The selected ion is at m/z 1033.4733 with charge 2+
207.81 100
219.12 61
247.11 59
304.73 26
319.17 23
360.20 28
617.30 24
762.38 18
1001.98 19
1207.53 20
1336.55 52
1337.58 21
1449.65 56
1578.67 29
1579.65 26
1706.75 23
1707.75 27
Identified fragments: y3+ = 319.17; y7+ = 762.38; y11+ = 1207.53; y12+ = 1336.55; y13+ = 1449.65; y14+ = 1578.67; y15+ = 1706.75; b2+ = 247.11; b3+ = 360.20; b5+ = 617.30; a2+ = 219.12; y15+ iso1 = 1707.75
Assignment: M[+15.9949]VIQEIENSEDEEGKSGR
Conf.: probable
PTMs: oxidation on M1 | Formula: C82H136N24O36S | Matched intensity: 69% | Source protein: Sperm-associated antigen 1 (SPAG1, Q07617) | Protein positions: 339-356 | Taxon: Homo sapiens | Order not fixed by the main ion series: M1-V2, N8-D11, E12-K15, S16-R18

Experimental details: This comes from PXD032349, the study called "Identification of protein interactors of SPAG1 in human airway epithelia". The biological material was derived from Homo sapiens. Protease for the digest: trypsin. Instrument = Q Exactive HF; fragmentation = HCD.